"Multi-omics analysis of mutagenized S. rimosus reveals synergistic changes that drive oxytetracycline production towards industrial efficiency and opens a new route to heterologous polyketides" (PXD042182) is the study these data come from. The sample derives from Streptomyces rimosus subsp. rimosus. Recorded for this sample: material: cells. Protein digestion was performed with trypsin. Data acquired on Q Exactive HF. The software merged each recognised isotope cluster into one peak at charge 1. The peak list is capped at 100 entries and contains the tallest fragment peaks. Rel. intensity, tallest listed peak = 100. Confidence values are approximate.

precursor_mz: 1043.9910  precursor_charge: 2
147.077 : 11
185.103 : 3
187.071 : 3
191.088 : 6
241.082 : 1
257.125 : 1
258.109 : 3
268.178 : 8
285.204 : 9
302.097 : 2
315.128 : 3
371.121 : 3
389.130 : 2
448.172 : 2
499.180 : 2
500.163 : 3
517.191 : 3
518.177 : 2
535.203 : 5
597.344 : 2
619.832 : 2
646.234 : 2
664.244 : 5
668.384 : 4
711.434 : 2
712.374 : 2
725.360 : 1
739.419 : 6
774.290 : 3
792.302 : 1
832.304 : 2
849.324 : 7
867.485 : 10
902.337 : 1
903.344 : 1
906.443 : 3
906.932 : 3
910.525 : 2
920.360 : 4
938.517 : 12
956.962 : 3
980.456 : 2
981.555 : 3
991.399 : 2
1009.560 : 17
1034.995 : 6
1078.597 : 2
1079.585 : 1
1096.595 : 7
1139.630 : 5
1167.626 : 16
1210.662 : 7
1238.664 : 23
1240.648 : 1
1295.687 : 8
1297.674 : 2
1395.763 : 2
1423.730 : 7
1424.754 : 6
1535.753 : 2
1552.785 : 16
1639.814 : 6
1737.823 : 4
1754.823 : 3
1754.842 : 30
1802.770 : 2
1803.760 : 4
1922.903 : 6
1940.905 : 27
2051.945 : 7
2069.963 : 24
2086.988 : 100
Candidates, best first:
1. KRPGSAAAQAASAAGQESDGEQ [0.99]
Modifications: none
Molecular formula: C82H135N29O35
Monoisotopic mass: 2085.9675 Da
Precursor error: -0.0 ppm
Bonds covered: 17 of 21
From protein: Bifunctional protein GlmU (glmU, A0ABY3ZA39)
Assignments: 147.077 is y1+, 187.071 is internal-GE, 257.125 is internal-AGQ, 258.109 is y2-H2O+, 268.178 is b2-NH3+, 285.204 is b2+, 302.097 is internal-DGE, 315.128 is y3-H2O+, 389.130 is internal-ESDG, 448.172 is y4+, 517.191 is y5-H2O+, 518.177 is y5-NH3+, 535.203 is y5+, 597.344 is b6+, 619.832 is b14++, 646.234 is y6-H2O+, 664.244 is y6+, 668.384 is b7+, 712.374 is b16++, 739.419 is b8+, 774.290 is y7-H2O+, 792.302 is y7+, 832.304 is y8-NH3+, 849.324 is y8+, 867.485 is b9+, 903.344 is y9-NH3+, 906.443 is b20++, 910.525 is a10+, 920.360 is y9+, 938.517 is b10+, 981.555 is a11+, 991.399 is y10+, 1009.560 is b11+, 1034.995 is precursor-H2O++, 1096.595 is b12+, 1139.630 is a13+, 1167.626 is b13+, 1210.662 is a14+, 1238.664 is b14+, 1295.687 is b15+, 1423.730 is b16+, 1535.753 is b17-NH3+, 1552.785 is b17+, 1639.814 is b18+, 1737.823 is b19-NH3+, 1754.842 is b19+, 1802.770 is y20+, 1803.760 is y20+ M+1, 1922.903 is b21-H2O+, 1940.905 is b21+, 2086.988 is precursor+